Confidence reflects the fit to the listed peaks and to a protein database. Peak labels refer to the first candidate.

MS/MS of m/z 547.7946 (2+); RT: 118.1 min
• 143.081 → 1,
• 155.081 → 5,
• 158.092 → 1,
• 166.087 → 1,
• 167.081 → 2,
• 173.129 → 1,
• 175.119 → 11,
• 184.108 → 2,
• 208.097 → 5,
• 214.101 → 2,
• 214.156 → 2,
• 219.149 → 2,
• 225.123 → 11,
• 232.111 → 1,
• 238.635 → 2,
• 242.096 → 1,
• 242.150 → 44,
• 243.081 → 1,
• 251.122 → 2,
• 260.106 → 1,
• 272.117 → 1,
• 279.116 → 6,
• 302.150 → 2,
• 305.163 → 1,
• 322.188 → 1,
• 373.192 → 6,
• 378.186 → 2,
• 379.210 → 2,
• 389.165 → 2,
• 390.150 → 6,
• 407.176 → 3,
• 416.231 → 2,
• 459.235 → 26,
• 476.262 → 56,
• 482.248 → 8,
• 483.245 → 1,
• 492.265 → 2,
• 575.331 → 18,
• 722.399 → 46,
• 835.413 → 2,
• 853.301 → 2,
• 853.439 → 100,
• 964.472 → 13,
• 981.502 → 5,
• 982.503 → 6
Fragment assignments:
175.119  y1
322.188  y2
379.210  y3
476.262  y4
238.635  y4++
575.331  y5
722.399  y6
853.439  y7
981.502  y8
242.150  b2
373.192  b3
158.092  y1-NH3
305.163  y2-NH3
459.235  y4-NH3
964.472  y8-NH3
225.123  b2-NH3
214.156  a2
155.081  internal-PG
232.111  internal-QM-CO
251.122  internal-MF-CO
260.106  internal-QM
279.116  internal-MF
302.150  internal-PGF
378.186  internal-MFV
407.176  internal-QMF
982.503  y8 M+1
Match: IQMFVPGFR
Confidence: confident
Mods: none
Precursor error: +0.3 ppm
Intensity explained: 89%
Bond coverage: 8 of 8
Precursor neutral mass: 1093.575 Da

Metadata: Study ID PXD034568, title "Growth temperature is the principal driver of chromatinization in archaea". Sample conditions: organism: Methanomassiliicoccus luminyensis; strain: DSM 25720; material: cells; extract: whole cell extract; time: 10 days growth. Proteins were subjected to digestion with trypsin. Data were collected with HCD fragmentation on Q Exactive.